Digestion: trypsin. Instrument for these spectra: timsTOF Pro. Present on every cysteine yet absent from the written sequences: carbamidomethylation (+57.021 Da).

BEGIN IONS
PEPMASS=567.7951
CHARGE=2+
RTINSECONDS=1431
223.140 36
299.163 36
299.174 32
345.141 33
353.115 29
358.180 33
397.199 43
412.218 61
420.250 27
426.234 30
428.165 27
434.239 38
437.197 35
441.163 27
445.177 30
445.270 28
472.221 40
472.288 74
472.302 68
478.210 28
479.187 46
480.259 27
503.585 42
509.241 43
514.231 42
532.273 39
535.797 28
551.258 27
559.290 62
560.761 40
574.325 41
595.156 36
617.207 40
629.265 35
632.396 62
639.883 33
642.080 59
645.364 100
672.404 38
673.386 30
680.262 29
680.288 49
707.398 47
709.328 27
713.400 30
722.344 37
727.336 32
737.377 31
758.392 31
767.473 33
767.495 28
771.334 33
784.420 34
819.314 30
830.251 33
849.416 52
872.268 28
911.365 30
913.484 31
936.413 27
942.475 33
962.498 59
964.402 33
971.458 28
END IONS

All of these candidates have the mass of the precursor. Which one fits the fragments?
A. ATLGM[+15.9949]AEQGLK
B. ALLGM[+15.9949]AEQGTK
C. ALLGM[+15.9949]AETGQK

A.

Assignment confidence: 99%
Ion assignments: y4 445.270, y5 574.325, y6 645.364, y8 849.416, y9 962.498, y10^2 532.273, b5-CH4SO 426.234, b5-H2O 472.221, b10-NH3 971.458, parent-CH4SO^2 535.797, parent-NH3^2 559.290